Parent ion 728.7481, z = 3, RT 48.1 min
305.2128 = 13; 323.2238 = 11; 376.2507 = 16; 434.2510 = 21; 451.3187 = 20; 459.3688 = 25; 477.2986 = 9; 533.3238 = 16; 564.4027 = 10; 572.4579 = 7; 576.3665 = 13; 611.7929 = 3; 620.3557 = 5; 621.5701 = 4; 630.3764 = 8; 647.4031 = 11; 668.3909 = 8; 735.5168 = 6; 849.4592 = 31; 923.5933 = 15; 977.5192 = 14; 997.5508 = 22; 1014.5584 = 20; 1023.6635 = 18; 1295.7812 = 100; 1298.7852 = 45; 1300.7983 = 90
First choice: [TMTpro]-ATVASDQIEMNRLK[TMTpro] [99%]
PTMs: a TMTpro tag on the N-terminus and a TMTpro tag on K14 | Elemental formula: C81[13C]14H164N22[15N]4O29S | Monoisotopic mass: 2183.2229 Da | Error: -0.2 ppm | Share of listed intensity explained: 26% | Source protein: Cytospin-A (SPECC1L, Q69YQ0) | Protein's organism: Homo sapiens | Observed mass: 2183.222 Da | Residues whose order the peaks leave open: S5-D6, I8-R12
Annotation:
305.2128 = 13 "intact tag"; 323.2238 = 11 "n/a"; 376.2507 = 16 "b1+"; 434.2510 = 21 "n/a"; 451.3187 = 20 "y1+"; 459.3688 = 25 "n/a"; 477.2986 = 9 "b2+"; 533.3238 = 16 "n/a"; 564.4027 = 10 "y2+"; 572.4579 = 7 "n/a"; 576.3665 = 13 "b3+"; 611.7929 = 3 "n/a"; 620.3557 = 5 "n/a"; 621.5701 = 4 "n/a"; 630.3764 = 8 "n/a"; 647.4031 = 11 "b4+"; 668.3909 = 8 "y8++"; 735.5168 = 6 "n/a"; 849.4592 = 31 "b6+"; 923.5933 = 15 "n/a"; 977.5192 = 14 "b7+"; 997.5508 = 22 "n/a"; 1014.5584 = 20 "n/a"; 1023.6635 = 18 "n/a"; 1295.7812 = 100 "n/a"; 1298.7852 = 45 "n/a"; 1300.7983 = 90 "n/a"

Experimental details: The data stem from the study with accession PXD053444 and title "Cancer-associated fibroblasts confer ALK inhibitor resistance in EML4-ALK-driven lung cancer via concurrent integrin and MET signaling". Organism: Homo sapiens. Experimental condition: run type: fraction series; extract: whole proteome (no phospho-enrichment); tmt channels: vehicle (DMSO) or ALK inhibitor (AL1), monoculture or coculture with fibroblasts, 4 replicates each; fraction: 15. Proteins were proteolysed with trypsin. Spectra were acquired on Q Exactive.